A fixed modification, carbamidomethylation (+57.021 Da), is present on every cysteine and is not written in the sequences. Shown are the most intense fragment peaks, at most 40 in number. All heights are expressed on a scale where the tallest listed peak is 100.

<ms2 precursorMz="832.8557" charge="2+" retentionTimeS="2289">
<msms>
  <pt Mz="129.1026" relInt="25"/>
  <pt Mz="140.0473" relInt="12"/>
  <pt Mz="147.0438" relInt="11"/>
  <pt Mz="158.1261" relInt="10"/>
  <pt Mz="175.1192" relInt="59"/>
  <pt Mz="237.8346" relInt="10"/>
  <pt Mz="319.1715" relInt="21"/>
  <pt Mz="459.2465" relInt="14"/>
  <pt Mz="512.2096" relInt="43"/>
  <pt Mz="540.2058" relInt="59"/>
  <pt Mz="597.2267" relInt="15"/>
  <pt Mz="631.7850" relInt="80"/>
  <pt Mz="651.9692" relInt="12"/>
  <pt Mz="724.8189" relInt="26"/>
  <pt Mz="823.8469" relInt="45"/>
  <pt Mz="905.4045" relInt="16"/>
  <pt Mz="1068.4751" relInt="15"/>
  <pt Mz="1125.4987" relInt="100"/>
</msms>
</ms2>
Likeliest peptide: SEGEHGYETSEFHR, 0.99
PTMs: none; Calculated mass: 1663.6863 Da; Mass error: +6.3 ppm; Backbone bonds with an ion: 7 of 13; Protein match: SHSP domain-containing protein (NEMVEDRAFT_v1g129111, A7SRS3); Species: Nematostella vectensis; Measured neutral mass: 1663.697 Da
Peak identities: 1125.4987: y9; 631.7850: y10(2+); 540.2058: b5; 175.1192: y1; 823.8469: precursor-H2O(2+); 512.2096: a5; 724.8189: y12(2+); 905.4045: y7; 597.2267: b6; 1068.4751: y8; 459.2465: y3

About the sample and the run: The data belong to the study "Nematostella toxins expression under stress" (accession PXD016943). In terms of species, the sample is from Nematostella vectensis. Conditions of this sample: material: whole polyps (3 females pooled); strain: North Carolina population; treatment: control (20 °C, normal conditions). Proteins were proteolysed with trypsin. The spectra come from Q Exactive, and fragmentation was by HCD.